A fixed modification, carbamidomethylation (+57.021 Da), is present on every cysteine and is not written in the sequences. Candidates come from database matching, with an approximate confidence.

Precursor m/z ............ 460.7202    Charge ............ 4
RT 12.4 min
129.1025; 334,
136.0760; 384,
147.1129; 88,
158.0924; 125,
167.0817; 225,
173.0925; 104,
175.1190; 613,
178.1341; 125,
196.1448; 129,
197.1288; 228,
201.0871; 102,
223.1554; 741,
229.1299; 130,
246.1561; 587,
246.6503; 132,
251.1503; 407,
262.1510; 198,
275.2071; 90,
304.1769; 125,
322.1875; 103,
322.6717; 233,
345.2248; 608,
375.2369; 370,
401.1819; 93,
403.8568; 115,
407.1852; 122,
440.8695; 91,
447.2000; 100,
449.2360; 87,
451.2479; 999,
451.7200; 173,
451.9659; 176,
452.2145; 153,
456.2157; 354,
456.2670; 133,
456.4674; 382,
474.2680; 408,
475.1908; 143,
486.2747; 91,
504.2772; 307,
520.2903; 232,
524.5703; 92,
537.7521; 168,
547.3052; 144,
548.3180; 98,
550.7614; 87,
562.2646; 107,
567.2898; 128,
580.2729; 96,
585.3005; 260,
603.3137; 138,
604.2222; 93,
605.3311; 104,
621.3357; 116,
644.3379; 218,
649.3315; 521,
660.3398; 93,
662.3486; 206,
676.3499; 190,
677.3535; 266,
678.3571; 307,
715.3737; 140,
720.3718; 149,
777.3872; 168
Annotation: 136.0760 immonium Y; 158.0924 y1-NH3; 173.0925 internal EA-CO; 175.1190 y1; 201.0871 internal EA; 223.1554 a2; 229.1299 y2-NH3; 246.1561 y2; 251.1503 b2; 304.1769 b3-H2O; 322.1875 b3; 345.2248 y3; 456.2157 precursor-H2O++++; 456.4674 precursor-NH3++++; 474.2680 y4; 475.1908 b4; 537.7521 b9++; 585.3005 y5-H2O; 603.3137 y5
Hits:
* HIAEEADRKYEEVAR + an aluminium ion in place of three protons (+23.958 Da) (site open) (confidence 0.90)

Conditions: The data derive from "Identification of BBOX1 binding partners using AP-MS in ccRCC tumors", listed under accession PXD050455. The origin of the sample is Homo sapiens. Protease used: trypsin. Mass spectrometer: Q Exactive HF. Fragmentation method: HCD.